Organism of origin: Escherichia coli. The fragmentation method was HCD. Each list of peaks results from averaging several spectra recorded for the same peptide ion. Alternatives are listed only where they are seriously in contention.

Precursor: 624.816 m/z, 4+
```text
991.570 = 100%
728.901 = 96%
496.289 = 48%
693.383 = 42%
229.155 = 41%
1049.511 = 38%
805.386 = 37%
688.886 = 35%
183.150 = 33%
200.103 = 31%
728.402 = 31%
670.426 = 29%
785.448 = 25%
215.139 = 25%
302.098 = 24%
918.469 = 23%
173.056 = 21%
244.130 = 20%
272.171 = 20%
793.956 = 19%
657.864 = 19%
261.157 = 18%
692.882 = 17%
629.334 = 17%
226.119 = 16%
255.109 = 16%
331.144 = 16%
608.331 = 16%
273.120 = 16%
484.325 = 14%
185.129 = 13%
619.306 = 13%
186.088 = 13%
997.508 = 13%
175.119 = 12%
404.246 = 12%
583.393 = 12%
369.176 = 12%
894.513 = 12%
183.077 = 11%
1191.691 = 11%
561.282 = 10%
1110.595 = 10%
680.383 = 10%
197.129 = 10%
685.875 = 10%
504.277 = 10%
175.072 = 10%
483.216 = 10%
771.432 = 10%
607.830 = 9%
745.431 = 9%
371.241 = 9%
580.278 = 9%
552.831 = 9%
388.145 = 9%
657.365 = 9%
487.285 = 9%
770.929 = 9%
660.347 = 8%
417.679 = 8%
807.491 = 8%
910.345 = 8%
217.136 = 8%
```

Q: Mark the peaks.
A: [(175.119, "y1"), (185.129, "b2"), (255.109, "int. GQS-18"), (272.171, "y2"), (273.120, "int. GQS"), (371.241, "y3"), (404.246, "y7^2"), (484.325, "y4"), (487.285, "y9-18^2"), (496.289, "y9^2"), (552.831, "y10^2"), (583.393, "y5"), (670.426, "y6"), (688.886, "y13^2"), (745.431, "y14^2"), (785.448, "y15-17^2"), (793.956, "y15^2"), (807.491, "y7"), (894.513, "y8"), (910.345, "b6"), (991.570, "y9"), (1191.691, "y11")]

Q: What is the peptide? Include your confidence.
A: LAVC[+305.0682]SMPIGQSLPSHSVIVPR 0.99